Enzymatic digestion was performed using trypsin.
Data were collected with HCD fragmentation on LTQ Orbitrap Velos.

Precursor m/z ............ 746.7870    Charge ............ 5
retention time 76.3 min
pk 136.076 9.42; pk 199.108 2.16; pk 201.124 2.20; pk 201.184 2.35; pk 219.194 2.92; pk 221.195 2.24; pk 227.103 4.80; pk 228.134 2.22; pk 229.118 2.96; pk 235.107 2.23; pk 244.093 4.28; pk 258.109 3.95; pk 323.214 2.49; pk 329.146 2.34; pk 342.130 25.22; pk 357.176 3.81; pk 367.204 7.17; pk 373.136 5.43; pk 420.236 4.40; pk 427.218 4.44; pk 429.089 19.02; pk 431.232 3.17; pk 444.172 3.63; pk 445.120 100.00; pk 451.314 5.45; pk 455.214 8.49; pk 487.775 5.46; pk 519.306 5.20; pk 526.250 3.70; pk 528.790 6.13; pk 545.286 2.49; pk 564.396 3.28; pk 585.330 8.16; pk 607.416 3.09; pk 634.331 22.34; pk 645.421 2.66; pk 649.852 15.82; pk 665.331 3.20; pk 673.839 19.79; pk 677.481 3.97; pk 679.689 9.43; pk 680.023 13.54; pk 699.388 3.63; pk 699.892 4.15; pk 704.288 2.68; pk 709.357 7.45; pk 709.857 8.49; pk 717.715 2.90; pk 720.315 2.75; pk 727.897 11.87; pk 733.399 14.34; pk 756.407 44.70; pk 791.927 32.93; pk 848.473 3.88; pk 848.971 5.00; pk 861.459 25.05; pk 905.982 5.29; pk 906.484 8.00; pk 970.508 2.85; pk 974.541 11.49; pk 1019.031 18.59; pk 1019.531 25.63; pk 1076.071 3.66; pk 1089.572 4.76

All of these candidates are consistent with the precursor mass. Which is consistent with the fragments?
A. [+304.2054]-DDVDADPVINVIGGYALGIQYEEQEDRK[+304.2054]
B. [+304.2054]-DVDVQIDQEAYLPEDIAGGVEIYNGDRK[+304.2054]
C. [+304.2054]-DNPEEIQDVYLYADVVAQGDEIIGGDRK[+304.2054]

Option B. In terms of matched b and y ions, the counts are 5 for A, 21 for B and 3 for C.

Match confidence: 0.99
Marked peaks:
* 451.314 = y1
* 607.416 = y2
* 528.790 = y6²⁺
* 585.330 = y7²⁺
* 649.852 = y8²⁺
* 699.388 = y9²⁺
* 727.897 = y10²⁺
* 756.407 = y11²⁺
* 791.927 = y12²⁺
* 848.473 = y13²⁺
* 905.982 = y14²⁺
* 970.508 = y15²⁺
* 1019.031 = y16²⁺
* 679.689 = y16³⁺
* 420.236 = b1
* 519.306 = b2
* 634.331 = b3
* 733.399 = b4
* 861.459 = b5
* 974.541 = b6
* 1089.572 = b7
* 199.108 = int PE-CO
* 201.124 = int ID-CO
* 227.103 = int PE
* 228.134 = int VQ
* 229.118 = int ID
* 235.107 = int AY
* 244.093 = int DQ
* 258.109 = int QE
* 329.146 = int QEA
* 342.130 = int PED
* 357.176 = int QID
* 373.136 = int DQE
* 444.172 = int DQEA
* 455.214 = int LPED
* 526.250 = int PEDIA
* 136.076 = imm(Y)
* 680.023 = y16³⁺ iso1
* 699.892 = y9²⁺ iso1
* 848.971 = y13²⁺ iso1
* 906.484 = y14²⁺ iso1
* 1019.531 = y16²⁺ iso1